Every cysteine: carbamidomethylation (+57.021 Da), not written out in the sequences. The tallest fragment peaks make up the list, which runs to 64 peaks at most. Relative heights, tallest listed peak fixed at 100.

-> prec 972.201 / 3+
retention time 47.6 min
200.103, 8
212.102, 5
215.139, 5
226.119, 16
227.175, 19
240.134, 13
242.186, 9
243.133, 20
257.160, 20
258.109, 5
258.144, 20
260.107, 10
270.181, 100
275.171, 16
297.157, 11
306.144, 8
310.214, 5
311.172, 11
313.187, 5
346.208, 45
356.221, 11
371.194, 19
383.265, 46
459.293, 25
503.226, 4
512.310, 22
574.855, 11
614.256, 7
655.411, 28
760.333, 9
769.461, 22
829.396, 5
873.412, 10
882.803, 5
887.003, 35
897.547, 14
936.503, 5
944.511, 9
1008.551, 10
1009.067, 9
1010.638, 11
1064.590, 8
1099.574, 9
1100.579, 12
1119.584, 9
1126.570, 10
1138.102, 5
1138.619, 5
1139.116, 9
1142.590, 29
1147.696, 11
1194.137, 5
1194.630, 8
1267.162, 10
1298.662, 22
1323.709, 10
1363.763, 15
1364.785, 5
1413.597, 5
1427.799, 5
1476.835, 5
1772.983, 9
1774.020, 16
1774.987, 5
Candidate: [+43.0058]-LILEQMQKDPQALSEHLKNPVIAQK
Match probability: 0.99
Alternative assignments: nothing close
Mods: carbamylation on the N-terminus; Elemental formula: C128H216N36O39S; Protein's organism: Homo sapiens; Observed mass: 2913.581 Da; Order not fixed by the main ion series: L1-I2, M6-Q7, P10-A12, S14-E15, P20-V21, Q24-K25
What each peak is:
- 200.103: internal QA
- 212.102: internal NP
- 215.139: internal LE-CO
- 226.119: internal PQ
- 227.175: internal IL
- 242.186: a2
- 243.133: internal LE
- 257.160: y2-H2O
- 258.109: internal EQ
- 258.144: y2-NH3
- 260.107: internal QM
- 270.181: b2
- 275.171: y2
- 297.157: internal PQA
- 310.214: internal PVI
- 311.172: internal NPV
- 313.187: internal QAL
- 346.208: y3
- 371.194: internal LEQ
- 383.265: b3
- 459.293: y4
- 503.226: internal MQKD
- 512.310: b4
- 655.411: y6
- 769.461: y7
- 887.003: y16 2+
- 897.547: y8
- 944.511: y17 2+
- 1008.551: y18 2+
- 1010.638: y9
- 1138.102: y20 2+
- 1142.590: b9
- 1147.696: y10
- 1363.763: y12
- 1476.835: y13
- 1772.983: y16

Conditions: Sample organism: Homo sapiens. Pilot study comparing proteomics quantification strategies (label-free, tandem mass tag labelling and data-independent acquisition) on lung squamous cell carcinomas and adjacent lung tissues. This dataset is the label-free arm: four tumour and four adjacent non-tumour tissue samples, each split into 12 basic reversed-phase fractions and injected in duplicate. Experimental condition: material: lung tissue; clinical group: lung squamous cell carcinoma tumor; method: label-free LC-MS/MS, Q Exactive, basic reversed-phase fractionation; fraction: bRPLC fraction 02. The sample was digested using trypsin. For these spectra the fragmentation method was HCD.